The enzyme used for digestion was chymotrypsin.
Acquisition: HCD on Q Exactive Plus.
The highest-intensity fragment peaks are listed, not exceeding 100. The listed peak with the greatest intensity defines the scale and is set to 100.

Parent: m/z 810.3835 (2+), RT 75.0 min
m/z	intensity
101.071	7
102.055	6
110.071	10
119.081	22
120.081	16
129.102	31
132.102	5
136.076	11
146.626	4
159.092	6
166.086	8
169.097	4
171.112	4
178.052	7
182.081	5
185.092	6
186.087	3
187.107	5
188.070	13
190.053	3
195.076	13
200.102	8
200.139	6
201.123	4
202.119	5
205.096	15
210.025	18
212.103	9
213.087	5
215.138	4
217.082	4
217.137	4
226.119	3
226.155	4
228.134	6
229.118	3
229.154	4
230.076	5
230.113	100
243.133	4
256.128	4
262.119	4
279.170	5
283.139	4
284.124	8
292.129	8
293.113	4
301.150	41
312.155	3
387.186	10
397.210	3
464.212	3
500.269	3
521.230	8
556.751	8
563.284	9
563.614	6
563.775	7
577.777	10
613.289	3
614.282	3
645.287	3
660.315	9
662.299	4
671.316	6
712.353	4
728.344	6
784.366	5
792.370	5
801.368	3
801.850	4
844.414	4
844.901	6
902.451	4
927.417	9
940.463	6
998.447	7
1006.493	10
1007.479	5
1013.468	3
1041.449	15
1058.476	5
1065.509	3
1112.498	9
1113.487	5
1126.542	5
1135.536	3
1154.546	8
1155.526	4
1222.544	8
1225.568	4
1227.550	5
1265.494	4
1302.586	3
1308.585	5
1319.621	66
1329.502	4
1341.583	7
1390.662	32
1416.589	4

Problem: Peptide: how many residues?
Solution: The peptide is 15 residues long.

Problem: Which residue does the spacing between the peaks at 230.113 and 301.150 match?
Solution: A residue mass of 71.037, that of alanine (A), matches the observed gap of 71.037.

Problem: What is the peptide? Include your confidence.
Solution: TQAPSEGARDVDNLF
Chance of being right: 0.99

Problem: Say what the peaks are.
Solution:
101.071 imm. Q
102.055 imm. E
120.081 imm. F
166.086 y1
169.097 internal AP
185.092 internal PS
200.102 internal QA
200.139 internal NL-28
202.119 a2
212.103 b2-18
213.087 b2-17
217.082 internal SE
228.134 internal NL
230.076 internal DN
230.113 b2
256.128 internal APS
279.170 y2
283.139 b3-18
284.124 b3-17
301.150 b3
614.282 b6
660.315 y12(2+)
662.299 b13-18(2+)
1006.493 y9
1013.468 b10
1135.536 y10
1227.550 b12
1302.586 y12-17
1319.621 y12
1390.662 y13

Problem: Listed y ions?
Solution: y1, y2, y9, y10, y12 and y13.